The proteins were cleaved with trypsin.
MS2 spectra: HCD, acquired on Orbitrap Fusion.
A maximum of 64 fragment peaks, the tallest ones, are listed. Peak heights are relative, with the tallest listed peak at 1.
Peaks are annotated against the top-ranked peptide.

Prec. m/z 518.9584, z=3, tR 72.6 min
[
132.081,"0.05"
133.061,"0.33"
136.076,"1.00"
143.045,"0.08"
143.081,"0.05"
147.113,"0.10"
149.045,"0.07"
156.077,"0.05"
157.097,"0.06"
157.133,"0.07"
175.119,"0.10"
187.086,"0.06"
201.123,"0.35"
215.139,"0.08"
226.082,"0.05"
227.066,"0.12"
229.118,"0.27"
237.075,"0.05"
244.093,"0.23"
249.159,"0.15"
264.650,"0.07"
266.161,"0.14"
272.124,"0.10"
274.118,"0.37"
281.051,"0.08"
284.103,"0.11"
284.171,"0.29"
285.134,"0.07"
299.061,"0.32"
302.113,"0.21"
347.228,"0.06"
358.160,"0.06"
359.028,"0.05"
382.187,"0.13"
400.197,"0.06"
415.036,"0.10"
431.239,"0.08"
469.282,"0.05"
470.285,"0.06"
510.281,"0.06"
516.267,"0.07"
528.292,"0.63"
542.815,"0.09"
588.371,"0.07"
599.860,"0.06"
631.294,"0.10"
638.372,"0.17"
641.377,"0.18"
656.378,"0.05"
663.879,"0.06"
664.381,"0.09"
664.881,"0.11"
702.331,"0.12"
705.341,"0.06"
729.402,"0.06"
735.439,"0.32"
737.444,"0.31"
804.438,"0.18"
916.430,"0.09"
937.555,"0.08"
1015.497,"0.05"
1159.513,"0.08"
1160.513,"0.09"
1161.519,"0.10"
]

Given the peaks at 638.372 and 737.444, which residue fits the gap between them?
Spacing 99.072 -> valine (V), residue mass 99.068.

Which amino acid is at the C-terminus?
R, arginine.

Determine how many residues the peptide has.
13 residues.

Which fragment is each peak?
ion	m/z
y1	175.12
y5	638.37
y6	737.44
y8	937.56
y8^2+	469.28
y9^2+	542.82
y11^2+	663.88
b2	229.12
b3	358.16
b6	705.34
a2	201.12
y11^2+ isotope	664.38
y11^2+ 2nd isotope	664.88

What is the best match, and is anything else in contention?
VEELFSLVHQVVR
Posterior probability: 0.99